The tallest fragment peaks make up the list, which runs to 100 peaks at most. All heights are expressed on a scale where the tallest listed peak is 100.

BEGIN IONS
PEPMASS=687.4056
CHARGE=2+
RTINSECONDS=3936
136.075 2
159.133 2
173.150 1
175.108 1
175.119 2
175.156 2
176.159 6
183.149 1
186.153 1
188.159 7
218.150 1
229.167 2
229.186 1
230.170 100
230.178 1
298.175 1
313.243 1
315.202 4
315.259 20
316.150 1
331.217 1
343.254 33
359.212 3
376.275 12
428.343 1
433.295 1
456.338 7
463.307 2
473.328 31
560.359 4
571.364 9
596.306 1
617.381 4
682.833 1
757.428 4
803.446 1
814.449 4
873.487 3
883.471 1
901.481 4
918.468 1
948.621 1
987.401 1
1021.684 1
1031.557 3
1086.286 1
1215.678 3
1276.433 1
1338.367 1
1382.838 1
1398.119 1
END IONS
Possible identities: {"(tmt)-IIDDAGSPK(tmt)": "99%"}
Mods: a TMT 6/10/11-plex tag on the N-terminus and a TMT 6/10/11-plex tag on K9; Share of listed intensity explained: 80%; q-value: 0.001
Fragment assignments: {"intact tag": 230.170, "a1": 315.259, "b1": 343.254, "y1": 376.275, "a2": 428.343, "b2": 456.338, "y2": 473.328, "y3": 560.359, "b3": 571.364, "y4": 617.381, "b5": 757.428, "y6": 803.446, "b6": 814.449, "a7": 873.487, "b7-H2O": 883.471, "b7": 901.481, "y7": 918.468, "y8": 1031.557}

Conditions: The peptides come from proteins digested with trypsin. MS2 spectra: HCD, acquired on Q Exactive.